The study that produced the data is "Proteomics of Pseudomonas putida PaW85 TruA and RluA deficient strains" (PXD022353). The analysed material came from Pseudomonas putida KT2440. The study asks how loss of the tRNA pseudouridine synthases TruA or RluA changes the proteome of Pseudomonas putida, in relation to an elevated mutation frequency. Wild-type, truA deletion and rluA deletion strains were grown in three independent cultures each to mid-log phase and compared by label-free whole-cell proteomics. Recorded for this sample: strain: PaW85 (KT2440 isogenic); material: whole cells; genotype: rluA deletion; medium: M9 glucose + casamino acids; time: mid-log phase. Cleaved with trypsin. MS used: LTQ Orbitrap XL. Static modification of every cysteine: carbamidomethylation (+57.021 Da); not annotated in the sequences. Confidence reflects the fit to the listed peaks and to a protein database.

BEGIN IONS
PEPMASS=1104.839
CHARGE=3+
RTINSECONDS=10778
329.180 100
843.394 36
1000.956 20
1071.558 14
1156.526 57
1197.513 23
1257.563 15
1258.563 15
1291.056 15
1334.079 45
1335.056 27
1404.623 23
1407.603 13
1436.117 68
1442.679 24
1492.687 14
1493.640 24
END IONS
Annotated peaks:
m/z 843.394: y(6)
m/z 1156.526: y(9) +PTD
m/z 1257.563: y(10) +T
m/z 1442.679: y(12) +GK
m/z 1000.956: y(18)(2+)
m/z 1197.513: y(21)(2+) +MM(ox)D
m/z 1334.079: y(24)(2+) +SSV
m/z 1407.603: y(25)(2+) +F
m/z 1436.117: y(26)(2+) +G
m/z 329.180: b(3) +SIQ
m/z 1258.563: y(10)+i
Interpretation: SIQLGFSSVMM(ox)DGSLGEDGKTPTDYEYNVR
Est. probability: 45%
Competing matches: SIQLGFSSVM(ox)MDGSLGEDGKTPTDYEYNVR (45%)
Protein match: Fructose-1,6-bisphosphate aldolase (fba, Q88D67)
Position in protein: 94-123